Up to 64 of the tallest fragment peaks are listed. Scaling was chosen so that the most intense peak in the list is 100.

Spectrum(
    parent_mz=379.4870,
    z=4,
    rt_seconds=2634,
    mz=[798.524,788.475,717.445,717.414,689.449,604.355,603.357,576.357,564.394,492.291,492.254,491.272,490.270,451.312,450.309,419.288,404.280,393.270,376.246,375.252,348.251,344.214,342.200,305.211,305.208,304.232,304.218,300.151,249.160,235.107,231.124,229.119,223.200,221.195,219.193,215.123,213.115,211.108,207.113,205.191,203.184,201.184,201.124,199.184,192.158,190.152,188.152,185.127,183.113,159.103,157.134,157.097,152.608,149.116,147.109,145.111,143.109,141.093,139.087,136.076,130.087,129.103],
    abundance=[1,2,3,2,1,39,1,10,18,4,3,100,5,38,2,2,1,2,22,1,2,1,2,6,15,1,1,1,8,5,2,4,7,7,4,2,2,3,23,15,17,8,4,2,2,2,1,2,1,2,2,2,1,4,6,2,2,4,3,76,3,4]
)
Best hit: (itraq8)-ADLIAYLK(itraq8)
Probability correct: 99%
Formula: C57[13C]14H119N15[15N]2O18 | Precursor mass error: -9.3 ppm | Intensity explained: 65% | Backbone bonds with an ion: 7 of 7 | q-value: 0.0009 | Protein: Cytochrome c domain-containing protein (CYCS, M3X7H4) | Protein positions: 93-100 | Species: Felis catus | Measured neutral mass: 1513.919 Da
Peak annotations: y(1) (451.312) | y(2) (564.394) | b(1) (376.246) | b(2) (491.272) | b(3) (604.355) | b(4) (717.445) | b(5) (788.475) | a(1) (348.251) | a(3) (576.357) | int(IA-CO) (157.134) | int(IA) (185.127) | int(AY) (235.107) | int(DLI) (342.200) | imm(Y) (136.076) | tag ion (305.208)

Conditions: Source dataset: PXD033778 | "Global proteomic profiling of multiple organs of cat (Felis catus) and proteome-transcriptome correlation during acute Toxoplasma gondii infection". Source species: Felis catus. Experimental condition: time: 7 days post-infection. Protein cleavage by trypsin. MS used: TripleTOF 5600.